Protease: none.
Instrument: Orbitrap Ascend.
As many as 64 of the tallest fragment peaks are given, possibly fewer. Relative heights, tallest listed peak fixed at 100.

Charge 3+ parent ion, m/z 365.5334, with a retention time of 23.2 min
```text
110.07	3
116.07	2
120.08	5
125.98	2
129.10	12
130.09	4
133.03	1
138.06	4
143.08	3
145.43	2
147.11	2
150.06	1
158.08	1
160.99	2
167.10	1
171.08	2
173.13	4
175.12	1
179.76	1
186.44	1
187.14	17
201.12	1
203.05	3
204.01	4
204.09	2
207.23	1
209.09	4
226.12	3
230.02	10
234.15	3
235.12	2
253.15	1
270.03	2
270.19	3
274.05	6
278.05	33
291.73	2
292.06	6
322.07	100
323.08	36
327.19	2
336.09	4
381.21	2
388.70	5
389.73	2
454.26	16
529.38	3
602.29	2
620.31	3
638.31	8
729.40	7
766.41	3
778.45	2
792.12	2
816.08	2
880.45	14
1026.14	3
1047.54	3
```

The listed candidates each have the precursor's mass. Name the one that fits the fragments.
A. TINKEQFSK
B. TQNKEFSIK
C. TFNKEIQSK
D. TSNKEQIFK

Best fit: A
Compare the matched b and y ions: 6 for A, 1 for B, 3 for C and 1 for D.

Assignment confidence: very strong
Assigned peaks: 120.08 (Imm-F); 129.10 (y1-H2O); 130.09 (y1-NH3); 147.11 (y1); 187.14 (a2); 234.15 (y2); 381.21 (y3); 620.31 (y5-H2O); 638.31 (y5); 766.41 (y6); 880.45 (y7)